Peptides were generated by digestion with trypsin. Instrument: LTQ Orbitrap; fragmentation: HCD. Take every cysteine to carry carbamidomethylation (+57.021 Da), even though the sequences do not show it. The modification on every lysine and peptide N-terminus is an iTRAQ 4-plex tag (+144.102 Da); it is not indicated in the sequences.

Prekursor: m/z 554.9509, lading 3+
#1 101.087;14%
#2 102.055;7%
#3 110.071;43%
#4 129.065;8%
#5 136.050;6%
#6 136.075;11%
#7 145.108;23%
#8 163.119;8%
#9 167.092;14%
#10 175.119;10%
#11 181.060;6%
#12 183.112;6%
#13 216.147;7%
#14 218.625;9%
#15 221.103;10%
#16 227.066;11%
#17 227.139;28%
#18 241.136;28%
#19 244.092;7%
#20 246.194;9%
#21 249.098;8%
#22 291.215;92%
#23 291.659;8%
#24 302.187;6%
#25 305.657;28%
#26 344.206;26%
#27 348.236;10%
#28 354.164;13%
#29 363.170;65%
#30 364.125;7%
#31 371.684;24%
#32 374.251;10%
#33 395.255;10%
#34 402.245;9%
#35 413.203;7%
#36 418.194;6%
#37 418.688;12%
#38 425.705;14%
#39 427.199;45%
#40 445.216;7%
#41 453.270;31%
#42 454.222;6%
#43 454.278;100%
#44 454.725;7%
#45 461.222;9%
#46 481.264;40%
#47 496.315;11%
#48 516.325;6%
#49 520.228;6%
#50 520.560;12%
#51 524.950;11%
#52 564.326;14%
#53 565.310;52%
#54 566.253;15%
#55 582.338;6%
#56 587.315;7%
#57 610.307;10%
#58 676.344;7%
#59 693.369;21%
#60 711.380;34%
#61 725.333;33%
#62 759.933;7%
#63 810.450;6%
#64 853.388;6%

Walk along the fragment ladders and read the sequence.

Precursor m/z 554.9509, charge 3+, neutral mass 1661.831 Da.

y-ion ladder, read starting at the C-terminus, from H2O plus a proton (19.018):
y1 291.215: +272.197 = K(+144.10)
y2 454.278: +163.063 = Y
y3 582.338: +128.060 = Q
y4 711.380: +129.042 = E
y5 810.450: +99.070 = V
The whole peptide (MH+) lies 852.39 above the last y ion, matching a gap of unknown composition

b ladder as read from the N-terminus, with a proton (1.007) as the base:
b1 216.147: +215.140 = A with the terminal +144.10
b2 344.206: +128.059 = Q
b3 481.264: +137.058 = H
b4 610.307: +129.043 = E
b5 725.333: +115.026 = D
b6 853.388: +128.055 = Q

Peptide match AQHEDQVEQYK; calc. mass 1661.825 Da.

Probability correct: 0.99
Peak assignments: y2 (454.28), y1 (291.22), b5^2 (363.17), y3-NH3 (565.31), b6^2 (427.20), imm. H (110.07), b3 (481.26), y4 (711.38), b5 (725.33), a3 (453.27), b4^2 (305.66), b3^2 (241.14), b2 (344.21), whole tag (145.11), y4-H2O (693.37), y3-H2O (564.33), b5-H2O^2 (354.16), b6-NH3^2 (418.69), imm. Y (136.08), b4 (610.31), b1 (216.15), imm. E (102.06), int(DQ) (244.09), b6-H2O^2 (418.19), b6 (853.39), y5 (810.45), y3 (582.34)